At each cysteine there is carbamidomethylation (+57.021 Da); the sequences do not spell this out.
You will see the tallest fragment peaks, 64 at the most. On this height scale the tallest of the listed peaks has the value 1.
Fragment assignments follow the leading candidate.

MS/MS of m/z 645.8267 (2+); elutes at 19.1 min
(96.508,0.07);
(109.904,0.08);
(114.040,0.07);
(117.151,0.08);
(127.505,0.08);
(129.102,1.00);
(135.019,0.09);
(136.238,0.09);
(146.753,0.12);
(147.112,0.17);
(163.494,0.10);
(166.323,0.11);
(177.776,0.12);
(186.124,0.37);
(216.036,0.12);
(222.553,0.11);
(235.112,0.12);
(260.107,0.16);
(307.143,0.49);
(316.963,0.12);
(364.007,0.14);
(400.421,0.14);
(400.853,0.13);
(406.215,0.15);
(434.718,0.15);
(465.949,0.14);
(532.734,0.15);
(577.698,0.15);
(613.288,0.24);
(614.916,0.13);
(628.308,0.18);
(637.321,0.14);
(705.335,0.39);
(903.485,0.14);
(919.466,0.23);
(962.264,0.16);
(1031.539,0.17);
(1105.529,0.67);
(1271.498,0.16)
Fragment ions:
  147.112 y1
  307.143 y2
  406.215 y3
  705.335 y6
  919.466 y8
  1105.529 y10
  186.124 b2
  129.102 y1-18
Top candidate: GKGETINNAVCK
Assignment confidence: 99%
Theoretical neutral mass: 1289.6398 Da; Share of listed intensity explained: 47%; Backbone bonds with an ion: 6 of 11; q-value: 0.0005; Observed mass: 1289.639 Da; Residues whose order the peaks leave open: G1-K2, G3-E4, T5-I6, N7-A9

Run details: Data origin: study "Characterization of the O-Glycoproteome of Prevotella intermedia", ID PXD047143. The sample material stems from Prevotella intermedia ATCC 25611 = DSM 20706. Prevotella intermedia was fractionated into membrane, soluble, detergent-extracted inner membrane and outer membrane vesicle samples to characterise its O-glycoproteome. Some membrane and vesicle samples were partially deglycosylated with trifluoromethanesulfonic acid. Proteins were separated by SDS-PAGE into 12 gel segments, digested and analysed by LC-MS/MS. Experimental condition: strain: ATCC 25611. Proteolysis was carried out with trypsin. The mass spectrometer was Orbitrap Fusion Lumos.